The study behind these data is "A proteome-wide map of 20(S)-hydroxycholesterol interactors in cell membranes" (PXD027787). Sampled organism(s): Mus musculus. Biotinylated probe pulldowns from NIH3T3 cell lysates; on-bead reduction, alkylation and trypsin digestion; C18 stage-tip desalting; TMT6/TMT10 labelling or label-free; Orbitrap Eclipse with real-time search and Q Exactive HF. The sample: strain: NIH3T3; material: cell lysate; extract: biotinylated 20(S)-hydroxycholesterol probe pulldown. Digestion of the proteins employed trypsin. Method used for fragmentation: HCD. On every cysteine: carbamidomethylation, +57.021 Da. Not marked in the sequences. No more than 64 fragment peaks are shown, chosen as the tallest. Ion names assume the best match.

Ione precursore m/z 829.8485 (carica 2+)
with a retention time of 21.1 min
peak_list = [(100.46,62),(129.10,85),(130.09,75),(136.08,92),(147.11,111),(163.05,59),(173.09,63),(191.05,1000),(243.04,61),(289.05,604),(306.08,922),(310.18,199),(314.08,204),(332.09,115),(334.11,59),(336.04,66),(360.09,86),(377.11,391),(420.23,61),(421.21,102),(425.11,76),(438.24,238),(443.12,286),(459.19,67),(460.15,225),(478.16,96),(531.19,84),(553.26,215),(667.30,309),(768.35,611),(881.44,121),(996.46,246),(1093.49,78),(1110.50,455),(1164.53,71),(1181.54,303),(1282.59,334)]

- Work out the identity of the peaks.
  147.11 -> y1, 310.18 -> y2, 438.24 -> y3, 553.26 -> y4, 667.30 -> y5, 768.35 -> y6, 881.44 -> y7, 996.46 -> y8, 1110.50 -> y9, 1181.54 -> y10, 1282.59 -> y11, 191.05 -> b1, 306.08 -> b2, 377.11 -> b3, 478.16 -> b4, 129.10 -> y1-18, 130.09 -> y1-17, 420.23 -> y3-18, 421.21 -> y3-17, 1164.53 -> y10-17, 460.15 -> b4-18, 531.19 -> b5-18, 163.05 -> a1, 173.09 -> internal AT, 459.19 -> internal TNDQ, 136.08 -> Y immonium

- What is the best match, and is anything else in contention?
  1. (carb)-M(ox)DATANDITNDQYK [90%]

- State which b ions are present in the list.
  b1, b2, b3 and b4.